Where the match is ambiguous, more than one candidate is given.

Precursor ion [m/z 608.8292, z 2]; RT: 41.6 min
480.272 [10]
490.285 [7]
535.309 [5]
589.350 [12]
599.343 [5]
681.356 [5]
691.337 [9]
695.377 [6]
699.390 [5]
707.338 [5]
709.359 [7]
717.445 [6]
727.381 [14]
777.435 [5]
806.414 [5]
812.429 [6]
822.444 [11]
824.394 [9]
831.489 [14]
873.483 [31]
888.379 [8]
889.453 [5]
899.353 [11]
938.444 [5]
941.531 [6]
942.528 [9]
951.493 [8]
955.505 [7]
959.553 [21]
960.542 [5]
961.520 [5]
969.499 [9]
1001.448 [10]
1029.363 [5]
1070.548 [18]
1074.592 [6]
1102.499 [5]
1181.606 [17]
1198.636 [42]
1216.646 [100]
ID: EQQNKVLETK
Certainty: secure, 99%
Modified residues: none; Precursor error: -1.7 ppm; Share of listed intensity explained: 54%; Bonds covered: 7 of 9; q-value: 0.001; Cleavage: one end was not made by the enzyme; Residues whose order the peaks leave open: E1-Q2, L7-E8
What each peak is:
* 490.285 = y4
* 589.350 = y5
* 717.445 = y6
* 831.489 = y7
* 959.553 = y8
* 480.272 = y8^2
* 727.381 = b6
* 969.499 = b8
* 1070.548 = b9
* 941.531 = y8-H2O
* 942.528 = y8-NH3
* 535.309 = y9-H2O^2
* 709.359 = b6-H2O
* 822.444 = b7-H2O
* 951.493 = b8-H2O
* 1216.646 = precursor

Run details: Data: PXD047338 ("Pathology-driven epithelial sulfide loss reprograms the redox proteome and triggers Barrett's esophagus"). Taxon: Homo sapiens. The study examines protein persulfidation and total proteome changes in esophageal epithelium across healthy squamous, reflux-exposed (GERD) and metaplastic (Barrett's esophagus) tissue from patients. Experimental models altering hydrogen sulfide levels are also used. The sample: material: esophageal biopsy. Protein digestion was performed with trypsin. Mass spectrometer used: timsTOF Pro 2.